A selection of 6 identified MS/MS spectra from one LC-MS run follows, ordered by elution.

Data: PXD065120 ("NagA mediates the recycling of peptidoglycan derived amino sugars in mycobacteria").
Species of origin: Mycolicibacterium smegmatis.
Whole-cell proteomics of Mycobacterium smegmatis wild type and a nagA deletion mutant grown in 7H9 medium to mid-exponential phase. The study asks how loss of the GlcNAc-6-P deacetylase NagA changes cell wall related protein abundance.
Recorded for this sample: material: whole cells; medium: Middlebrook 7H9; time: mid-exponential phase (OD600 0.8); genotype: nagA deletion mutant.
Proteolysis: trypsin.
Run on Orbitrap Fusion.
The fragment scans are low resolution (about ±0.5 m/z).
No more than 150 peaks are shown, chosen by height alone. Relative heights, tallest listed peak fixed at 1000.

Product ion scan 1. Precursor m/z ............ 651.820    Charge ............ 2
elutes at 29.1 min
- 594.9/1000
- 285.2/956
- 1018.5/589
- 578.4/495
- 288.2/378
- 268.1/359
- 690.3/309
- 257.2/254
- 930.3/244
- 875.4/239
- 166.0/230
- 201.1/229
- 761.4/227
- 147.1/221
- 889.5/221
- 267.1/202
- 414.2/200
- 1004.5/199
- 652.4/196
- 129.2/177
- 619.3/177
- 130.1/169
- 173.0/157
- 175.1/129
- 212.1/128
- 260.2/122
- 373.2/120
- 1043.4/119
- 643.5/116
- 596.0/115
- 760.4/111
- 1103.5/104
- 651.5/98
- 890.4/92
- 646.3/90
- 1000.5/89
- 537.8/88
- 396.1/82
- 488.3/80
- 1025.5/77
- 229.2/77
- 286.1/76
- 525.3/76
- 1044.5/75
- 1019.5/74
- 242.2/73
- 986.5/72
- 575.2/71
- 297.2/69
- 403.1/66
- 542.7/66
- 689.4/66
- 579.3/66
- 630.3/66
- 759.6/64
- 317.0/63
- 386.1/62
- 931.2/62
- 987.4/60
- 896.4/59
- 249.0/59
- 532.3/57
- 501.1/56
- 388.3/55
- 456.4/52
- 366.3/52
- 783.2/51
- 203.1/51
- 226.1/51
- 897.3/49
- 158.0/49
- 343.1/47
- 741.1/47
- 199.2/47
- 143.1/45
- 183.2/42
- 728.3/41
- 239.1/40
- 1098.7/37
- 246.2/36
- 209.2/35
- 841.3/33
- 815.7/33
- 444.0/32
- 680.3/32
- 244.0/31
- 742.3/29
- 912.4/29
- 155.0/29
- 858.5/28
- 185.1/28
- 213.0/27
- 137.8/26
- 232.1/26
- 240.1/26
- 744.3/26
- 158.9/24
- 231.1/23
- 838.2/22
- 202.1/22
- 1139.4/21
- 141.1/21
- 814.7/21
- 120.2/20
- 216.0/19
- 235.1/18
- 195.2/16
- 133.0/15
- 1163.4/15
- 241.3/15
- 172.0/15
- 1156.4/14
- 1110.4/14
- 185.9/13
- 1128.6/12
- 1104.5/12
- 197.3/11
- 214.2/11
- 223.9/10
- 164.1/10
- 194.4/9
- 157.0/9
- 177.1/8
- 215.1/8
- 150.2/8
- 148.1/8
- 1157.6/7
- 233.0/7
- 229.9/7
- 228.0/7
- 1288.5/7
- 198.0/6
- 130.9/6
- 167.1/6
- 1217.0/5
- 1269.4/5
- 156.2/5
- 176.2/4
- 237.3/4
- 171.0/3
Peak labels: 147.1 = y1 +K; 260.2 = y2 +I; 373.2 = y3 +L; 488.3 = y4 +D; 575.2 = y5 +S; 288.2 = y5++; 689.4 = y6 +N; 760.4 = y7 +A; 889.5 = y8 +E; 1018.5 = y9 +E; 578.4 = y10++ +H; 285.2 = b2 +FH; 414.2 = b3 +E; 728.3 = b6 +EAN; 930.3 = b8 +SD; 1043.4 = b9 +L; 242.2 = y2-H2O; 1000.5 = y9-H2O; 267.1 = b2-H2O; 396.1 = b3-H2O; 525.3 = b4-H2O; 912.4 = b8-H2O; 1025.5 = b9-H2O; 257.2 = a2; 386.1 = a3; 890.4 = y8 iso1; 931.2 = b8 iso1; 1019.5 = y9 iso1; 1044.5 = b9 iso1
Assignment: FHEEANSDLIK
ID confidence: 0.99
Chemical formula: C57H87N15O20
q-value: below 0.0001
Neutral mass: 1301.625 Da

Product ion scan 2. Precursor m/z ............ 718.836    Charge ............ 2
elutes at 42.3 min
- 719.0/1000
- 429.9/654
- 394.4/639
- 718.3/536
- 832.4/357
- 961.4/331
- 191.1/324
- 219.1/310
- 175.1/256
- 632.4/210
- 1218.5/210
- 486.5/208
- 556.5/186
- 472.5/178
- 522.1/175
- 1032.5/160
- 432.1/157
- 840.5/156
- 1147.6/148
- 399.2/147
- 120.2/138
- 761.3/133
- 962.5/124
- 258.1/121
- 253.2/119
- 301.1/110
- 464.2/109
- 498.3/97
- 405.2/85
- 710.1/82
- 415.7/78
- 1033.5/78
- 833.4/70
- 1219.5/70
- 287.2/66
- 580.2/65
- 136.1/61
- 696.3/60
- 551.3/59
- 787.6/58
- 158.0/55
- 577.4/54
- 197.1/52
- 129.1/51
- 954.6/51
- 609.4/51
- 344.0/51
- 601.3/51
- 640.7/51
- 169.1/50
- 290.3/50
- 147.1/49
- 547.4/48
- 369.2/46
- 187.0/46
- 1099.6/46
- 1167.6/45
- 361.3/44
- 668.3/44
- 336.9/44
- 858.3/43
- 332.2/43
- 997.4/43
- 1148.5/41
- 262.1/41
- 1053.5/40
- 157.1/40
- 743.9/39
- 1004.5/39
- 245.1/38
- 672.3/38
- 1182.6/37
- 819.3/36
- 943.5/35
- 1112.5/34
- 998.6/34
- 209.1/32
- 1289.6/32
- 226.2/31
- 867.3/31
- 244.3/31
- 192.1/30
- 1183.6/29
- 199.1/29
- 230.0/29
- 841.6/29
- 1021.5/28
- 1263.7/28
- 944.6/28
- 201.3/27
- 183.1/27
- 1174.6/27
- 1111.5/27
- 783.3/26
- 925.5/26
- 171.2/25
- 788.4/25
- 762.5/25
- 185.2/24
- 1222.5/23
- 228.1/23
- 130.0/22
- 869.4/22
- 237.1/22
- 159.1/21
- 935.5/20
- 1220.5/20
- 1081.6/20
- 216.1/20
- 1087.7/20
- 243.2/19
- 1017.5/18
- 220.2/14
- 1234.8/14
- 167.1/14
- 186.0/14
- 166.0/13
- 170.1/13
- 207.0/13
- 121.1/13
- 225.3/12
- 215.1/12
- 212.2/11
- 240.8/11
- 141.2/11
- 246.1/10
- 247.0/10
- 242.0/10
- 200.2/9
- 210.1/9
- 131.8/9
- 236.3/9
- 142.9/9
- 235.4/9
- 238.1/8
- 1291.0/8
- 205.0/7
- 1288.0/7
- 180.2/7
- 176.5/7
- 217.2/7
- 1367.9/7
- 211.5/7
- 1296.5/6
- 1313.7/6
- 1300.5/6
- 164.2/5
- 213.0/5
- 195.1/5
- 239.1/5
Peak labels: 175.1 = y1 +R; 361.3 = y3 +AD; 432.1 = y4 +A; 632.4 = y6 +TV; 761.3 = y7 +E; 832.4 = y8 +A; 961.4 = y9 +E; 1032.5 = y10 +A; 1218.5 = y12 +AD; 1289.6 = y13 +A; 219.1 = b2 +FA; 405.2 = b4 +AD; 157.1 = y1-H2O; 158.0 = y1-NH3; 943.5 = y9-H2O; 191.1 = a2; 262.1 = a3; 1147.6 = y11 or b12; 710.1 = parent-H2O++; 762.5 = y7 iso1; 833.4 = y8 iso1; 962.5 = y9 iso1; 1033.5 = y10 iso1; 1219.5 = y12 iso1
Assignment: FAADAEAETVAADR
ID confidence: 0.99
Chemical formula: C60H93N17O24
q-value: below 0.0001
Neutral mass: 1435.657 Da

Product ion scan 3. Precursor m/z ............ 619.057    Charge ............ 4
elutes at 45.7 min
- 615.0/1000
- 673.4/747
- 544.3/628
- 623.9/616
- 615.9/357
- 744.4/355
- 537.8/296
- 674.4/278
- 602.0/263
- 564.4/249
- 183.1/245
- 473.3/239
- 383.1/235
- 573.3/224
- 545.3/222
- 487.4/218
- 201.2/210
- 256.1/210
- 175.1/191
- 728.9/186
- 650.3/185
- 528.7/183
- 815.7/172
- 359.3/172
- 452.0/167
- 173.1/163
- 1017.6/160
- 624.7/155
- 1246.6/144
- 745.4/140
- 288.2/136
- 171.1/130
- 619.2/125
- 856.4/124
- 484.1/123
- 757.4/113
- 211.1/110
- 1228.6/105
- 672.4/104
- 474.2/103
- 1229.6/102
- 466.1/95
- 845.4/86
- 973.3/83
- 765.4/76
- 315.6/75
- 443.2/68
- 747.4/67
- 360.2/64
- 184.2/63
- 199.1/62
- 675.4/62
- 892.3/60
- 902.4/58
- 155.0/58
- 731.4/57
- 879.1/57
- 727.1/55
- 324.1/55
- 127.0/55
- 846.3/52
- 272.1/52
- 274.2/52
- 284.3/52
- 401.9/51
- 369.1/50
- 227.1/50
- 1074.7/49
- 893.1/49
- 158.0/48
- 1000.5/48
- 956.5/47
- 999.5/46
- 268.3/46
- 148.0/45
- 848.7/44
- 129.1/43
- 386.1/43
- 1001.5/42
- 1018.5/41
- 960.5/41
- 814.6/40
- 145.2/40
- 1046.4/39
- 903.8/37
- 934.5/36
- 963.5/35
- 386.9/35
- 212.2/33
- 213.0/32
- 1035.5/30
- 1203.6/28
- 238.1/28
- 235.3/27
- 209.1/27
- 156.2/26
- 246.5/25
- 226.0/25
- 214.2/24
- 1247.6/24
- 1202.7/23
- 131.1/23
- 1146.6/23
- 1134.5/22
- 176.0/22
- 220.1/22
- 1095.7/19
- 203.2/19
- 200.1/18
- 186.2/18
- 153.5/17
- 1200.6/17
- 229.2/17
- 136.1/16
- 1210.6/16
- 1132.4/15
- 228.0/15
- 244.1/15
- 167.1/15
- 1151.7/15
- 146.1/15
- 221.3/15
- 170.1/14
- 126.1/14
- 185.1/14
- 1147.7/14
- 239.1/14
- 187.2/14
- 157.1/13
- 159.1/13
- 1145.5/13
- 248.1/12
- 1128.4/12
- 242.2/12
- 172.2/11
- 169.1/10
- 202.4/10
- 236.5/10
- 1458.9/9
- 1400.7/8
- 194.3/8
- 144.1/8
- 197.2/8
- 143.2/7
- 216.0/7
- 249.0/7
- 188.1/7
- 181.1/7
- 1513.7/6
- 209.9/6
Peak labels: 175.1 = y1 +R; 288.2 = y2 +L; 359.3 = y3 +A; 473.3 = y4 +N; 544.3 = y5 +A; 673.4 = y6 +E; 744.4 = y7 +A; 845.4 = y8 +T; 960.5 = y9 +D; 1017.6 = y10 +G; 765.4 = b7; 383.1 = b7++; 902.4 = b8 +H; 452.0 = b8++; 973.3 = b9 +A; 487.4 = b9++; 537.8 = b10++ +T; 573.3 = b11++ +A; 1246.6 = b12 +T; 623.9 = b12++; 672.4 = b13++ +P; 728.9 = b14++ +I; 1513.7 = b15 +G; 757.4 = b15++; 999.5 = y10-H2O; 211.1 = b2-H2O; 747.4 = b7-H2O; 856.4 = b17-H2O++; 201.2 = a2; 474.2 = y4 iso1; 545.3 = y5 iso1; 674.4 = y6 iso1; 745.4 = y7 iso1; 846.3 = y8 iso1; 1018.5 = y10 iso1; 1247.6 = b12 iso1
Assignment: DIDHVNAHATATPIGDTAEANALR
ID confidence: 0.99
Chemical formula: C103H165N33O38
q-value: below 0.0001
Neutral mass: 2472.199 Da

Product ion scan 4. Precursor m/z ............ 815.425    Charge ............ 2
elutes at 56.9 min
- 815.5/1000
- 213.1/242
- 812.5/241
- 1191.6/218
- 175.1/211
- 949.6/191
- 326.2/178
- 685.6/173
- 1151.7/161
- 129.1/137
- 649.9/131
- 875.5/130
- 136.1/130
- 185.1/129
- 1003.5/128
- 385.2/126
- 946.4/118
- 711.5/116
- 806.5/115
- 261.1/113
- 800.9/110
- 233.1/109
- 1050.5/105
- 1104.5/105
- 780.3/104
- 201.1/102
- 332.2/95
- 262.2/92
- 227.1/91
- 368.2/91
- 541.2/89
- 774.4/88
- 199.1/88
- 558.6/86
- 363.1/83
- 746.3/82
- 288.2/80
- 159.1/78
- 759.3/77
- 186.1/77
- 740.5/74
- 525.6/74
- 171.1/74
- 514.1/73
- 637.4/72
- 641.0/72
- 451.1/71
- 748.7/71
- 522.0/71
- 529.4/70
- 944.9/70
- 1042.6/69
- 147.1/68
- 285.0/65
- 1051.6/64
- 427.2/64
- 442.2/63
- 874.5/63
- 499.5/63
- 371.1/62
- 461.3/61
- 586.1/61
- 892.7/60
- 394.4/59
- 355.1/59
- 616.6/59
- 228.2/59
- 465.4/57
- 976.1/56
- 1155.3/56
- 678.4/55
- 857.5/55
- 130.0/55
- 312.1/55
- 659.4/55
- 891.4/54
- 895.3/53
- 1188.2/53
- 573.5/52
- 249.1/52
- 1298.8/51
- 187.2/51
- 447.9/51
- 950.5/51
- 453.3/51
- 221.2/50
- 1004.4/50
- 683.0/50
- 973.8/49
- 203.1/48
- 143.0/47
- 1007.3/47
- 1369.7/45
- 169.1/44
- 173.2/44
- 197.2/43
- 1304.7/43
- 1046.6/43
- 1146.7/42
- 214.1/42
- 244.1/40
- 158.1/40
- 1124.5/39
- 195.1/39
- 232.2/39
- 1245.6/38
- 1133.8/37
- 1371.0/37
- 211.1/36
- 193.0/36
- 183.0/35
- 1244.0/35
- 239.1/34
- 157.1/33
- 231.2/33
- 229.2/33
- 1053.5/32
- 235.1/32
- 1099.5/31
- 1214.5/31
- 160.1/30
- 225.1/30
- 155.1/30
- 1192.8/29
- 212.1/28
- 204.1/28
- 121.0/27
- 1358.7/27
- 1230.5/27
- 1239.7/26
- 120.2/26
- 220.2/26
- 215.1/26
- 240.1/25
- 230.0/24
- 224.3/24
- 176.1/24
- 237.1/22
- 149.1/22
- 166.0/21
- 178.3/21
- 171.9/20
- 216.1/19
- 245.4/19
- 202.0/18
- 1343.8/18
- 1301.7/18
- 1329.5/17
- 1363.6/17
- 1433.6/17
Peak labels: 175.1 = y1 +R; 288.2 = y2 +L; 385.2 = y3 +P; 541.2 = y5 +GV; 711.5 = y7 +GI; 812.5 = y8 +T; 949.6 = y9 +H; 1050.5 = y10 +T; 1151.7 = y11 +T; 1298.8 = y12 +F; 649.9 = y12++; 1369.7 = y13 +A; 685.6 = y13++; 261.1 = b2 +ME; 332.2 = b3 +A; 1245.6 = b12; 157.1 = y1-H2O; 158.1 = y1-NH3; 637.4 = y6-NH3; 233.1 = a2; 806.5 = parent-H2O++; 950.5 = y9 iso1; 1051.6 = y10 iso1
Assignment: MEAFTTHTGIGVPLR
ID confidence: 0.99
Chemical formula: C72H116N20O21S
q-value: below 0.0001
Neutral mass: 1628.835 Da

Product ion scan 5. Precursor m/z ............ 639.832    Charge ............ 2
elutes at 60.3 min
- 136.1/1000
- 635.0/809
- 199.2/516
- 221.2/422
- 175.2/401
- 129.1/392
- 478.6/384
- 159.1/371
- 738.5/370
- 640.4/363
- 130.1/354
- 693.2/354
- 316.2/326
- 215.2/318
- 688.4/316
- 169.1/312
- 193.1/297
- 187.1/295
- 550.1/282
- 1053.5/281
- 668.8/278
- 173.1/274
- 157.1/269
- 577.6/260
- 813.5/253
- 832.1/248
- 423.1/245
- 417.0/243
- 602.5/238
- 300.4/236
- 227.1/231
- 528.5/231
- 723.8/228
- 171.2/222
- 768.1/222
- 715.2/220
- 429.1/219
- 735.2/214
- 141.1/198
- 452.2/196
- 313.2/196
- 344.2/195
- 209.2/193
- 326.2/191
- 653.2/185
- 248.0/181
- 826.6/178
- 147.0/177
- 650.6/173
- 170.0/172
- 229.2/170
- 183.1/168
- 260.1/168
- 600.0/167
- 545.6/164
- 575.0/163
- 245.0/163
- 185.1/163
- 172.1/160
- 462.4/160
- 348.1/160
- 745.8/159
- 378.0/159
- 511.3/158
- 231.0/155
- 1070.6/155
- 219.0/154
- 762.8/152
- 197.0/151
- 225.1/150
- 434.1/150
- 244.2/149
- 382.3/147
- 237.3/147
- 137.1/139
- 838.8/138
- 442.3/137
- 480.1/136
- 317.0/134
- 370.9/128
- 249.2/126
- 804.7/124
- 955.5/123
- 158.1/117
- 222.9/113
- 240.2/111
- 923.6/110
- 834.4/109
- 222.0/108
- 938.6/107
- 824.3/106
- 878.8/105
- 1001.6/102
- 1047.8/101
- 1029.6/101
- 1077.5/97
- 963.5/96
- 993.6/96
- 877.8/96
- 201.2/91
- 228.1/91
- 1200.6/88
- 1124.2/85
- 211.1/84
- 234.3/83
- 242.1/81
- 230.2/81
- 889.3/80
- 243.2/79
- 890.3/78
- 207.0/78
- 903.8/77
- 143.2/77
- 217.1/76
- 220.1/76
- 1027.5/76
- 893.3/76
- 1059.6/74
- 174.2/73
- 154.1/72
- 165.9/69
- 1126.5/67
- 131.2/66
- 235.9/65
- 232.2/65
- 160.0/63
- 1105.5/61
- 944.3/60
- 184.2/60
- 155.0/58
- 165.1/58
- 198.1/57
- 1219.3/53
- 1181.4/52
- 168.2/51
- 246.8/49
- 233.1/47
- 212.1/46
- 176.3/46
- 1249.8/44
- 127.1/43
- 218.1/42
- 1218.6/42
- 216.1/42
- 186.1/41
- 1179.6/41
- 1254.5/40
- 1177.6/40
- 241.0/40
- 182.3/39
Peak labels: 219.0 = y2 +AE; 316.2 = y3 +P; 738.5 = y7; 923.6 = y9 +QG; 227.1 = b2 +LL; 834.4 = b8; 963.5 = b9 +E; 209.2 = b2-H2O; 199.2 = a2
Assignment: LLEQGPPVEPAE
ID confidence: 0.90
Chemical formula: C57H91N13O20
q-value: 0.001
Neutral mass: 1277.649 Da

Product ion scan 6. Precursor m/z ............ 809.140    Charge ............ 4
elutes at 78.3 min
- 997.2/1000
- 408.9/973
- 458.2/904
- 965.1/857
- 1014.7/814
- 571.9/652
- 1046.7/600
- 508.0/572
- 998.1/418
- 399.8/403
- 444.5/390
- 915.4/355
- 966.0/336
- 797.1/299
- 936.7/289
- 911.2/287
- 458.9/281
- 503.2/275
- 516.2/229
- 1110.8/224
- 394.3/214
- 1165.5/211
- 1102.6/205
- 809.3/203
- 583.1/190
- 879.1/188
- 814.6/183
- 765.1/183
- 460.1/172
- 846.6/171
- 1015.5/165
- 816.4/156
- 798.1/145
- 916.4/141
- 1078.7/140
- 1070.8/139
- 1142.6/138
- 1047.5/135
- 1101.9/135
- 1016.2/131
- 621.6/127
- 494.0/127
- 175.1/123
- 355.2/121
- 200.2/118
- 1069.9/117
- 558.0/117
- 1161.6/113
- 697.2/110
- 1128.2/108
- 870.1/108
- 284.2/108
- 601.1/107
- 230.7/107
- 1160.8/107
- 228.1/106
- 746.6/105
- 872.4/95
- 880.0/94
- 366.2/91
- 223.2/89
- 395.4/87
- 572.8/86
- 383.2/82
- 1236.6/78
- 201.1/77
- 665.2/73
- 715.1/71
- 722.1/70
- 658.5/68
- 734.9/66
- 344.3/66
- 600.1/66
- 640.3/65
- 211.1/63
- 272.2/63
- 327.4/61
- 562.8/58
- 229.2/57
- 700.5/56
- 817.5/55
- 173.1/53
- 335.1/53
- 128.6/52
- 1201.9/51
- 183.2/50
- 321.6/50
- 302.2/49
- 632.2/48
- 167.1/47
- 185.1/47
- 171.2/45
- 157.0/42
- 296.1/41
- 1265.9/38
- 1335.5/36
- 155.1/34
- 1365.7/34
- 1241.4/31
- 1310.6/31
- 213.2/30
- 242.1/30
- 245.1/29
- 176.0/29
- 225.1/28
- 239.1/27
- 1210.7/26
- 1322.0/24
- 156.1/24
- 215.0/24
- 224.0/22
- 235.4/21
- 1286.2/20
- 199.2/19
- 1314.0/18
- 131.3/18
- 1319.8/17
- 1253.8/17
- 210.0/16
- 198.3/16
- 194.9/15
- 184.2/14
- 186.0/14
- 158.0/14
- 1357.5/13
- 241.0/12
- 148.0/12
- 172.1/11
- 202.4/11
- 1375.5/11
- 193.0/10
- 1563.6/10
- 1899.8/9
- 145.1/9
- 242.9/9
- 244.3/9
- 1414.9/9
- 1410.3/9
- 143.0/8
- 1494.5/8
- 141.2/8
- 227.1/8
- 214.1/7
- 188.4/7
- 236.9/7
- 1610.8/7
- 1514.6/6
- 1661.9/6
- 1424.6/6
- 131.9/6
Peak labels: 175.1 = y1 +R; 230.7 = y3++ +RE; 936.7 = y7; 697.2 = y11++; 746.6 = y12++ +V; 797.1 = y13++ +T; 846.6 = y14++ +V; 911.2 = y15++ +E; 997.2 = y17++ +GD; 665.2 = y17+++; 1046.7 = y18++ +V; 1110.8 = y19++ +Q; 879.1 = y23+++; 366.2 = b3 +HID; 503.2 = b4 +H; 344.3 = b6++ +PS; 816.4 = b7 +E; 408.9 = b7++; 915.4 = b8 +V; 458.2 = b8++; 1014.7 = b9 +V; 508.0 = b9++; 1142.6 = b10 +Q; 571.9 = b10++; 621.6 = b11++ +V; 223.2 = a2; 817.5 = b7 iso1; 916.4 = b8 iso1; 1015.5 = b9 iso1
Assignment: HIDHPSEVVQVGDEVTVEVLDVDM[Oxidation]DRER
ID confidence: 0.99
Chemical formula: C135H217N39O51S
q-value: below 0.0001
Neutral mass: 3232.531 Da